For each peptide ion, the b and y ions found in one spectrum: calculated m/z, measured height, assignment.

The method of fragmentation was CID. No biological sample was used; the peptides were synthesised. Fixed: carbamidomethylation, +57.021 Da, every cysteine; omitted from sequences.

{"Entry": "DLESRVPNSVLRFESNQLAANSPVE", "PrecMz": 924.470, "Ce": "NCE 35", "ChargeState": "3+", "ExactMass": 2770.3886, "mz_values": [344.1816, 431.2137, 545.2566, 616.2937, 683.8755, 687.3308, 700.3624, 757.4097, 781.3839, 800.4149, 821.9310, 837.9259, 865.4470, 887.4601, 911.4581, 986.4978, 987.9976, 1036.5240, 1043.0398, 1078.5583, 1086.0582, 1097.5586, 1114.0769, 1129.5483, 1171.0984, 1207.6248, 1214.6144, 1312.6750, 1405.6594], "intensity_values": [1801, 1100, 600, 1200, 700, 1200, 300, 400, 200, 500, 1801, 400, 500, 100, 100, 1899, 600, 600, 6001, 9702, 100, 100, 6499, 400, 8198, 200, 10000, 700, 100], "assignment": ["y3", "y4", "y5", "y6", "b12++", "y7", "b6", "b13++", "y14++", "y8", "b14++", "y15++", "b15++", "y16++", "b8", "b17++", "y18++", "y19++", "b18++", "b19++", "y20++", "b10", "b20++", "y11", "b21++", "y22++", "b22++", "b24++", "y13"]}

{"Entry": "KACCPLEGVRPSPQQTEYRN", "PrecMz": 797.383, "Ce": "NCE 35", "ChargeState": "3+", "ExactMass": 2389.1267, "mz_values": [360.1700, 452.2252, 518.2463, 520.2006, 581.2678, 586.2892, 610.2888, 678.3315, 682.3155, 688.3393, 730.3375, 737.8735, 766.3842, 810.3741, 830.9055, 854.9165, 859.3801, 887.4476, 905.4404, 916.4016, 935.9739, 938.4326, 969.9617, 1015.9893, 1035.4854, 1051.4933, 1096.0046, 1129.5438, 1131.5232, 1219.5702], "intensity_values": [300, 1700, 200, 200, 100, 900, 100, 400, 300, 600, 200, 100, 5098, 100, 1000, 400, 1200, 700, 300, 200, 10000, 400, 4199, 4500, 400, 500, 5298, 200, 7700, 900], "assignment": ["b3", "y3", "y8++", "b4", "y4", "b10++", "y10++", "b12++", "y5", "y11++", "b6", "y12++", "y13++", "y6", "y14++", "b15++", "b7", "y15++", "b16++", "b8", "y16++", "y7", "b17++", "y17++", "y8", "b18++", "y18++", "b19++", "y19++", "y10"]}

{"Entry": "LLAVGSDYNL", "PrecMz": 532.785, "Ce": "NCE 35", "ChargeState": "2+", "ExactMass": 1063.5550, "mz_values": [227.1754, 246.1448, 298.2125, 397.2809, 409.2082, 454.3024, 524.2351, 541.3344, 611.2672, 656.3614, 668.2886, 767.3570, 819.4247, 838.3941, 933.4677, 951.4782], "intensity_values": [1087, 435, 2283, 3044, 761, 5327, 10000, 1522, 544, 870, 2935, 2717, 1957, 1305, 4565, 217], "assignment": ["b2", "y2", "b3", "b4", "y3", "b5", "y4", "b6", "y5", "b7", "y6", "y7", "b8", "y8", "b9", "y9"]}

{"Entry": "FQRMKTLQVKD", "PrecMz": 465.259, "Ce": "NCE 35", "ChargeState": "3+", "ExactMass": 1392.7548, "mz_values": [262.1397, 276.1343, 346.1891, 361.2082, 396.7129, 416.2504, 432.2354, 453.2549, 489.2667, 517.2842, 559.8212, 563.2759, 566.8184, 602.3508, 623.8505, 630.8659, 691.3708, 703.3985, 831.4935], "intensity_values": [100, 100, 300, 200, 400, 3101, 400, 1300, 200, 300, 300, 200, 900, 300, 1100, 1300, 600, 10000, 300], "assignment": ["y2", "b2", "b5++", "y3", "b6++", "y7++", "b3", "b7++", "y4", "b8++", "y9++", "b4", "b9++", "y5", "y10++", "b10++", "b5", "y6", "y7"]}

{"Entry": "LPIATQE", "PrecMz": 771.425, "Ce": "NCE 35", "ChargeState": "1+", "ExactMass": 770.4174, "mz_values": [276.1190, 324.2282, 377.1667, 395.2653, 448.2038, 496.3130, 561.2878, 624.3715, 658.3406], "intensity_values": [1100, 1400, 1500, 3501, 2600, 4600, 900, 10000, 3501], "assignment": ["y2", "b3", "y3", "b4", "y4", "b5", "y5", "b6", "y6"]}

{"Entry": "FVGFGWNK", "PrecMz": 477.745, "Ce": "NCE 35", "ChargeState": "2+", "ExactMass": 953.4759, "mz_values": [247.1441, 304.1656, 447.2350, 451.2340, 504.2565, 651.3250, 694.3348, 708.3464, 807.4148, 808.3777], "intensity_values": [2600, 400, 200, 300, 1000, 500, 200, 10000, 300, 200], "assignment": ["b2", "b3", "y3", "b4", "y4", "y5", "b6", "y6", "y7", "b7"]}

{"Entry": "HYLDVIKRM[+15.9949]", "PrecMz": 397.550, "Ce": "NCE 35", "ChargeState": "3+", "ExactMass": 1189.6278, "mz_values": [166.0532, 225.6283, 282.1703, 301.1295, 322.1544, 331.7045, 389.2180, 414.2136, 445.7600, 450.2493, 513.2982, 527.2917, 529.2405, 563.3334, 628.3090], "intensity_values": [448, 298, 1045, 1642, 1194, 10000, 448, 448, 1940, 3433, 448, 3284, 5522, 746, 2239], "assignment": ["y1", "y3++", "y4++", "b2", "y2", "y5++", "y6++", "b3", "y7++", "y3", "b8++", "y8++", "b4", "y4", "b5"]}

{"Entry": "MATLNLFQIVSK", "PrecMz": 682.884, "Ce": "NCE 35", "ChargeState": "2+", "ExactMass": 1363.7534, "mz_values": [203.0849, 234.1448, 304.1326, 333.2133, 417.2166, 417.7578, 446.2973, 474.7793, 531.2595, 574.3559, 581.8452, 617.3637, 644.3436, 721.4243, 791.4120, 834.5084, 919.4706, 948.5513, 1032.5547, 1061.6354, 1131.6230, 1162.6830, 1218.6552, 1233.7201], "intensity_values": [196, 2744, 1372, 2549, 784, 196, 2942, 196, 1177, 3530, 2744, 1960, 3137, 10000, 980, 3137, 1177, 8037, 1372, 1960, 2942, 2744, 784, 588], "assignment": ["b2", "y2", "b3", "y3", "b4", "y7++", "y4", "y8++", "b5", "y5", "y10++", "y11++", "b6", "y6", "b7", "y7", "b8", "y8", "b9", "y9", "b10", "y10", "b11", "y11"]}

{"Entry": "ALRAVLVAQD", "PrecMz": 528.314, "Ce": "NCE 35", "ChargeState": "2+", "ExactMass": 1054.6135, "mz_values": [262.1034, 333.1405, 341.2296, 362.2474, 397.7660, 412.2667, 432.2089, 436.2534, 461.7953, 492.7955, 511.3351, 545.2930, 624.4191, 644.3614, 715.3985, 723.4875, 794.5247], "intensity_values": [1000, 4099, 300, 300, 1400, 1100, 1100, 100, 7300, 400, 1600, 1000, 2100, 400, 200, 10000, 2700], "assignment": ["y2", "y3", "b3", "b7++", "b8++", "b4", "y4", "y8++", "b9++", "y9++", "b5", "y5", "b6", "y6", "y7", "b7", "b8"]}

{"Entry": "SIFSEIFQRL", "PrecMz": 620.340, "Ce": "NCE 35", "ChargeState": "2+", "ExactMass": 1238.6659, "mz_values": [201.1234, 288.2030, 348.1918, 403.2320, 416.2616, 435.2238, 520.2822, 554.7929, 563.3300, 564.2664, 576.8242, 676.4141, 677.3505, 805.4567, 824.4189, 892.4887, 952.4775, 1039.5571, 1108.5786], "intensity_values": [1000, 900, 1100, 100, 1100, 600, 10000, 8398, 5200, 2600, 1200, 3201, 2000, 1801, 200, 2600, 600, 1300, 800], "assignment": ["b2", "y2", "b3", "y6++", "y3", "b4", "y8++", "b9++", "y4", "b5", "y9++", "y5", "b6", "y6", "b7", "y7", "b8", "y8", "b9"]}

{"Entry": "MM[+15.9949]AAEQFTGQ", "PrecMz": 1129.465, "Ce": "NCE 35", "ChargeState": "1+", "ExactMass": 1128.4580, "mz_values": [421.1574, 452.2140, 550.2000, 580.2725, 678.2585, 709.3151, 780.3522, 825.3270, 851.3893, 926.3746, 983.3961], "intensity_values": [400, 700, 900, 3000, 3899, 2500, 3501, 10000, 3101, 8799, 9702], "assignment": ["b4", "y4", "b5", "y5", "b6", "y6", "y7", "b7", "y8", "b8", "b9"]}

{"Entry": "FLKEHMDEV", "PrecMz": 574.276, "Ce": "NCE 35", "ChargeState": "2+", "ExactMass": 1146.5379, "mz_values": [247.1288, 261.1598, 328.1818, 362.1558, 389.2547, 393.7020, 444.2000, 451.2155, 493.1963, 500.7420, 515.7368, 518.2973, 630.2552, 655.3562, 759.2978, 786.3967, 887.3928, 901.4236, 1000.4768, 1030.4662], "intensity_values": [800, 1200, 400, 400, 700, 200, 1899, 4099, 1100, 1400, 10000, 1000, 600, 1899, 1300, 2100, 5000, 2500, 200, 300], "assignment": ["y2", "b2", "b5++", "y3", "b3", "b6++", "y7++", "b7++", "y4", "y8++", "b8++", "b4", "y5", "b5", "y6", "b6", "y7", "b7", "y8", "b8"]}

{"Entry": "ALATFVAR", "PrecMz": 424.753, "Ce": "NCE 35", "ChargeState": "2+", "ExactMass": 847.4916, "mz_values": [175.1190, 185.1284, 246.1561, 256.1656, 332.6925, 345.2245, 357.2133, 389.2345, 492.2929, 504.2816, 593.3406, 603.3501, 664.3777, 674.3872], "intensity_values": [200, 3401, 600, 1300, 500, 1500, 1300, 200, 2500, 800, 3501, 400, 10000, 300], "assignment": ["y1", "b2", "y2", "b3", "y6++", "y3", "b4", "y7++", "y4", "b5", "y5", "b6", "y6", "b7"]}